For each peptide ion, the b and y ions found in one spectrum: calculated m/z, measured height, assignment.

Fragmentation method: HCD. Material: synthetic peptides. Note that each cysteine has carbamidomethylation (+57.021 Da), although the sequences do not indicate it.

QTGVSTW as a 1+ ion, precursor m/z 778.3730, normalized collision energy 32
add_peak(205.097, 91.1) = y1
add_peak(230.114, 100.0) = b2
add_peak(287.135, 86.7) = b3
add_peak(306.145, 100.0) = y2
add_peak(386.203, 77.8) = b4
add_peak(393.177, 28.9) = y3
add_peak(473.235, 20.0) = b5
add_peak(574.283, 20.0) = b6

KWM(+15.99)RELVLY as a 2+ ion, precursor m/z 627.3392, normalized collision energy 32
add_peak(182.081, 47.0) = y1
add_peak(295.165, 52.0) = y2
add_peak(315.182, 5.0) = b2
add_peak(374.184, 8.0) = b5++
add_peak(430.726, 70.0) = b6++
add_peak(480.260, 100.0) = b7++
add_peak(536.802, 50.0) = b8++
add_peak(618.318, 3.0) = b4
add_peak(747.361, 9.0) = b5
add_peak(792.461, 7.0) = y6
add_peak(860.445, 33.0) = b6
add_peak(939.497, 20.0) = y7
add_peak(959.513, 77.0) = b7
add_peak(1072.597, 18.0) = b8
add_peak(1125.576, 27.0) = y8

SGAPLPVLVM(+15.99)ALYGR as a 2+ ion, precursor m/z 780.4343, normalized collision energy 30
add_peak(145.061, 5.0) = b2
add_peak(175.119, 2.0) = y1
add_peak(216.098, 7.0) = b3
add_peak(232.140, 5.0) = y2
add_peak(313.151, 21.0) = b4
add_peak(395.204, 7.0) = y3
add_peak(426.235, 21.0) = b5
add_peak(508.288, 3.0) = y4
add_peak(567.821, 74.0) = y10++
add_peak(579.325, 5.0) = y5
add_peak(622.356, 4.0) = b7
add_peak(624.363, 4.0) = y11++
add_peak(672.889, 10.0) = y12++
add_peak(708.408, 3.0) = y13++
add_peak(726.360, 11.0) = y6
add_peak(735.440, 2.0) = b8
add_peak(825.429, 15.0) = y7
add_peak(938.513, 23.0) = y8
add_peak(1037.581, 5.0) = y9
add_peak(1134.634, 100.0) = y10
add_peak(1247.718, 5.0) = y11
add_peak(1344.771, 7.0) = y12

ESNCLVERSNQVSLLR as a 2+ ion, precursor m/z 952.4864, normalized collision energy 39
add_peak(175.119, 100.0) = y1
add_peak(217.082, 7.0) = b2
add_peak(288.203, 9.0) = y2
add_peak(331.125, 10.0) = b3
add_peak(488.319, 20.0) = y4
add_peak(491.155, 19.0) = b4
add_peak(536.815, 28.0) = y9++
add_peak(587.388, 12.0) = y5
add_peak(703.308, 7.0) = b6
add_peak(707.412, 8.0) = y12++
add_peak(715.446, 13.0) = y6
add_peak(787.428, 8.0) = y13++
add_peak(829.489, 11.0) = y7
add_peak(887.965, 18.0) = y15++
add_peak(916.521, 44.0) = y8
add_peak(1189.527, 14.0) = b10
add_peak(1317.585, 13.0) = b11
add_peak(1416.654, 7.0) = b12
add_peak(1503.686, 6.0) = b13
add_peak(1729.854, 10.0) = b15

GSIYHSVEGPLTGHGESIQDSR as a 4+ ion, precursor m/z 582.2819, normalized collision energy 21
add_peak(145.061, 22.2) = b2
add_peak(253.122, 11.1) = y4++
add_peak(262.151, 22.2) = y2
add_peak(372.687, 11.1) = b7++
add_peak(377.178, 16.7) = y3
add_peak(437.209, 16.7) = b8++
add_peak(465.719, 22.2) = b9++
add_peak(466.232, 83.3) = y13+++
add_peak(485.239, 55.6) = y14+++
add_peak(505.237, 44.4) = y4
add_peak(514.246, 11.1) = b10++
add_peak(514.741, 5.6) = y9++
add_peak(528.253, 11.1) = y15+++
add_peak(543.252, 22.2) = y10++
add_peak(570.269, 11.1) = b17+++
add_peak(570.788, 11.1) = b11++
add_peak(593.776, 44.4) = y11++
add_peak(621.312, 5.6) = b12++
add_peak(635.973, 16.7) = y18+++
add_peak(650.318, 27.8) = y12++
add_peak(690.328, 88.9) = y19+++
add_peak(698.844, 77.8) = y13++
add_peak(718.352, 5.6) = b14++
add_peak(727.355, 83.3) = y14++
add_peak(728.022, 100.0) = y20+++
add_peak(744.367, 16.7) = b7
add_peak(791.876, 50.0) = y15++
add_peak(854.900, 27.8) = b17++
add_peak(873.410, 27.8) = b8
add_peak(911.442, 11.1) = b18++
add_peak(930.432, 27.8) = b9

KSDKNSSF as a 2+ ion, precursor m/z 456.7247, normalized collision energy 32
add_peak(166.086, 100.0) = y1
add_peak(216.134, 16.0) = b2
add_peak(253.118, 22.0) = y2
add_peak(573.299, 21.0) = b5
add_peak(660.331, 23.0) = b6
add_peak(747.363, 28.0) = b7

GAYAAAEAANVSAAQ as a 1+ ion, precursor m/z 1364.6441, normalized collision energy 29
add_peak(147.076, 5.0) = y1
add_peak(218.114, 5.0) = y2
add_peak(289.151, 4.0) = y3
add_peak(292.129, 5.0) = b3
add_peak(363.166, 17.0) = b4
add_peak(376.183, 13.0) = y4
add_peak(434.203, 33.0) = b5
add_peak(475.251, 5.0) = y5
add_peak(505.241, 38.0) = b6
add_peak(634.283, 54.0) = b7
add_peak(705.320, 79.0) = b8
add_peak(776.357, 71.0) = b9
add_peak(860.411, 7.0) = y9
add_peak(890.400, 33.0) = b10
add_peak(931.448, 3.0) = y10
add_peak(989.469, 100.0) = b11
add_peak(1073.522, 2.0) = y12
add_peak(1076.501, 12.0) = b12
add_peak(1147.538, 7.0) = b13
add_peak(1218.575, 9.0) = b14

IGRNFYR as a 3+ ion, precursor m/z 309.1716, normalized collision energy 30
add_peak(175.119, 19.0) = y1
add_peak(338.182, 9.0) = y2
add_peak(378.201, 3.0) = y5++
add_peak(406.712, 100.0) = y6++
add_peak(485.251, 8.0) = y3
add_peak(599.294, 15.0) = y4

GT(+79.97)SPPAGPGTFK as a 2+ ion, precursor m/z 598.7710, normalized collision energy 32
add_peak(147.113, 4.0) = y1
add_peak(294.181, 5.0) = y2
add_peak(387.711, 12.0) = y8++
add_peak(436.237, 100.0) = y9++
add_peak(479.753, 1.0) = y10++
add_peak(549.303, 7.0) = y5
add_peak(606.325, 13.0) = y6
add_peak(677.362, 11.0) = y7
add_peak(774.414, 68.0) = y8
add_peak(871.467, 54.0) = y9
add_peak(958.499, 3.0) = y10

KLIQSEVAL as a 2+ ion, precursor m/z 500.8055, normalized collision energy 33
add_peak(132.102, 100.0) = y1
add_peak(203.139, 63.0) = y2
add_peak(242.186, 3.0) = b2
add_peak(302.207, 2.0) = y3
add_peak(350.205, 3.0) = b6++
add_peak(355.270, 10.0) = b3
add_peak(483.329, 9.0) = b4
add_peak(570.361, 7.0) = b5
add_peak(699.404, 82.0) = b6
add_peak(798.472, 69.0) = b7
add_peak(869.509, 35.0) = b8